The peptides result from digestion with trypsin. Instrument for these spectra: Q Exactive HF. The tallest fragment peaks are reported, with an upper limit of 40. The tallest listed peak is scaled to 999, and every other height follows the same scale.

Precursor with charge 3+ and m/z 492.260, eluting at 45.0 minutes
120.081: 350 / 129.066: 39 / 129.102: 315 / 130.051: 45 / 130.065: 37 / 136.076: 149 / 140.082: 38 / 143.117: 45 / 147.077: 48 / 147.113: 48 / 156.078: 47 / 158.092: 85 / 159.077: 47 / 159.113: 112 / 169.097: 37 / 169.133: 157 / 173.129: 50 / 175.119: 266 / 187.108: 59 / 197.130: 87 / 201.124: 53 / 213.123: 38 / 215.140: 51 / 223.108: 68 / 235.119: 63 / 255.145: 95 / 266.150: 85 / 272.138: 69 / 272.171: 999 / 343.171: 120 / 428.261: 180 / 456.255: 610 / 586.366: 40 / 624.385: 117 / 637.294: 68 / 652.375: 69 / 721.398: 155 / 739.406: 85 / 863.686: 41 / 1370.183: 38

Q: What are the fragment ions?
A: y1 (175.119) | y2 (272.171) | y5 (637.294) | b2 (272.138) | b3 (343.171) | b4 (456.255) | b6 (652.375) | b7 (739.406) | y1-NH3 (158.092) | y2-NH3 (255.145) | b7-H2O (721.398) | a4 (428.261) | a6 (624.385) | int(VS-CO) (159.113) | int(VS-H2O) (169.097) | int(PV-CO) (169.133) | int(VS) (187.108) | int(PV) (197.130) | immonium Y (136.076)

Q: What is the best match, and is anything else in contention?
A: RDAIPVSVSYDPR 99%

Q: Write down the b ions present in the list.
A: b2, b3, b4, b6 and b7.

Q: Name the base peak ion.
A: The signal at m/z 272.171 corresponds to y2, namely the last 2 residues (PR), charge 1+.

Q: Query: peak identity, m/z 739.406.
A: m/z 739.406 is due to b7, that is, the first 7 residues (RDAIPVS), charge 1+.

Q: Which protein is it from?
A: Allergen Asp f 15 (AFUA_2G12630, O60022, Aspergillus fumigatus), residues 28 to 40.